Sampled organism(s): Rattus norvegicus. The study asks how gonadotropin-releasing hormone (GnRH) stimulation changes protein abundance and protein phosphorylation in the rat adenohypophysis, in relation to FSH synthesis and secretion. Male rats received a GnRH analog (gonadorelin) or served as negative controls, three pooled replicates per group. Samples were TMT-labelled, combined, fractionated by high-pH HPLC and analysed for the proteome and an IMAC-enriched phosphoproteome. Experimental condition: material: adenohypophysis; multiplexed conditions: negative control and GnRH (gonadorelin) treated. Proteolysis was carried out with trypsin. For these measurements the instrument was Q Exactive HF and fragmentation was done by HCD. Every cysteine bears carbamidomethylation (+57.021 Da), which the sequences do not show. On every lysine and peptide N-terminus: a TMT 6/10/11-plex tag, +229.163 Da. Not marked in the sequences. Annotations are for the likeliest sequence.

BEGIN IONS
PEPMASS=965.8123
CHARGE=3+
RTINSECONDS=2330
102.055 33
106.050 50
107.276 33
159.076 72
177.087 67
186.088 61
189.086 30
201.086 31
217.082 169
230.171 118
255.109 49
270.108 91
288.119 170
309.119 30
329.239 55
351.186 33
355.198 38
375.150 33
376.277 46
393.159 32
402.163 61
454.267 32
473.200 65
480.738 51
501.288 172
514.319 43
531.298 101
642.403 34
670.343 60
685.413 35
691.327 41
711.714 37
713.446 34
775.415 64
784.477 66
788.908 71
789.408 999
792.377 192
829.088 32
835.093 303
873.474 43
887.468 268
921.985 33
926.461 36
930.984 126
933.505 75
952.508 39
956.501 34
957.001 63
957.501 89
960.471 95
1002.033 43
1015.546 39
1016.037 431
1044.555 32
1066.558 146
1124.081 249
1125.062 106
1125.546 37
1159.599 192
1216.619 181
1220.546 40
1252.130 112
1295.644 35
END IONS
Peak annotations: y1 +S 106.050, y2 +A 177.087, y4 +SE 393.159, b1 +V 329.239, b3 +SD 531.298, b4 +C 691.327, b5 +T 792.377, b7 +PA 960.471, b9 +ME 1220.546, b10++ +K 789.408, b12++ +PV 887.468, b13++ +S 930.984, b15++ +AV 1016.037, b16++ +T 1066.558, b17++ +D 1124.081, b18++ +A 1159.599, b19++ +N 1216.619, b20++ +A 1252.130, b21++ +S 1295.644, y2-H2O 159.076, y3-H2O 288.119, y4-H2O 375.150, b13-H2O++ 921.985, b14-H2O++ 957.501, AN internal 186.088, TD-CO internal 189.086, EA internal 201.086, TD internal 217.082, PVSA internal 355.198, TDAN internal 402.163, PVSAV internal 454.267, immonium E 102.055, cleaved tag 230.171
Best hit: VSDCTPAMEKPVSAVTDANASEAS, probability 0.99
Formula: C114[13C]8H201N29[15N]2O45S2 | Monoisotopic mass: 2894.4043 Da | Explained intensity: 70% | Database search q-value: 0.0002 | Precursor neutral mass: 2894.415 Da | Stretches of unproven order: S2-D3, P6-A7, M8-E9, P11-V12, A14-V15